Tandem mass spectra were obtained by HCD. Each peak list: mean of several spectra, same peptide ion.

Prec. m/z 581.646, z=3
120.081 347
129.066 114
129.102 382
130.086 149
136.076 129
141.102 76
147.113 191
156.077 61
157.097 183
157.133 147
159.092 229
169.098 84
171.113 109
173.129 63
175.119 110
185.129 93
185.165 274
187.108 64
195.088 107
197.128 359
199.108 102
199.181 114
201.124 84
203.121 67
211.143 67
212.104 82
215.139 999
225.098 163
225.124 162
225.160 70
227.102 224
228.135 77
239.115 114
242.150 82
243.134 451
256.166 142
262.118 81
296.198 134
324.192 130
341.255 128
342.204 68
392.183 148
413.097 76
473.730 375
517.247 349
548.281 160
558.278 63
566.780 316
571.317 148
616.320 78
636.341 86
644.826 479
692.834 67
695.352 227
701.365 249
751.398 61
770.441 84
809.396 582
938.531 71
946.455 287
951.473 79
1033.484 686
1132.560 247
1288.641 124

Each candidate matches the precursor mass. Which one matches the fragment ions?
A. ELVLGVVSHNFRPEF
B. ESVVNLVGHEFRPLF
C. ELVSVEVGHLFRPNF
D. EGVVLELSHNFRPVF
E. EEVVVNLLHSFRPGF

A (ELVLGVVSHNFRPEF).

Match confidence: high, 99%
Ion assignments: 120.081 imm(F), 129.102 int(GV-CO), 157.097 int(GV), 169.098 int(VS-H2O), 171.113 int(LG), 187.108 int(VS), 199.108 int(PE-CO), 215.139 a2, 225.098 int(SH), 225.124 b2-H2O, 227.102 int(PE), 243.134 b2, 256.166 int(GVV), 262.118 int(NF), 324.192 b3-H2O, 342.204 b3, 392.183 y3, 473.730 y7 2+, 517.247 y8 2+, 548.281 y4, 566.780 y9 2+, 616.320 y10 2+, 644.826 y11 2+, 695.352 y5, 701.365 y12 2+, 809.396 y6, 946.455 y7, 1033.484 y8, 1132.560 y9, 1288.641 y11